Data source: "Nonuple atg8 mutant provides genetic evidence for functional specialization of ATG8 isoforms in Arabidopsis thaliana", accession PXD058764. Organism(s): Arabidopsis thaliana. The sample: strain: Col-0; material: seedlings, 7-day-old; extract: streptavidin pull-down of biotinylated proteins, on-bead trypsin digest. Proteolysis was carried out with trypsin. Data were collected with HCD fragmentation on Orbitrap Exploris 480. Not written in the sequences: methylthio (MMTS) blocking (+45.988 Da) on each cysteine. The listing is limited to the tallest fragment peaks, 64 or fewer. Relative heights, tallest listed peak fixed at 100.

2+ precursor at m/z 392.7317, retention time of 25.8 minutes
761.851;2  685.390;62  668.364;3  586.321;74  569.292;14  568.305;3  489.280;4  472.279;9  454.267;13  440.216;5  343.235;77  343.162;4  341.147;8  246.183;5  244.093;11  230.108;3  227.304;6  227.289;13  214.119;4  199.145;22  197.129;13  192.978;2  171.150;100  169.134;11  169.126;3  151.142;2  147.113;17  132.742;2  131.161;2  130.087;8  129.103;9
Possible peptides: {"VVNEPVK": "confident, 99%"}
Molecular formula: C35H61N9O11; Calculated monoisotopic mass: 783.4491 Da; Precursor error: -0.3 ppm; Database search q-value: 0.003; Measured neutral mass: 783.449 Da
Matched peaks: y1 (147.113); y2 (246.183); y3 (343.235); y4 (472.279); y5 (586.321); y6 (685.390); b2 (199.145); y1-H2O (129.103); y1-NH3 (130.087); y4-H2O (454.267); y5-H2O (568.305); y5-NH3 (569.292); y6-NH3 (668.364); a2 (171.150); int(PV-CO) (169.134); int(PV) (197.129); int(VN) (214.119); int(NE) (244.093); int(NEP) (341.147); int(VNE) (343.162); int(VNEP) (440.216)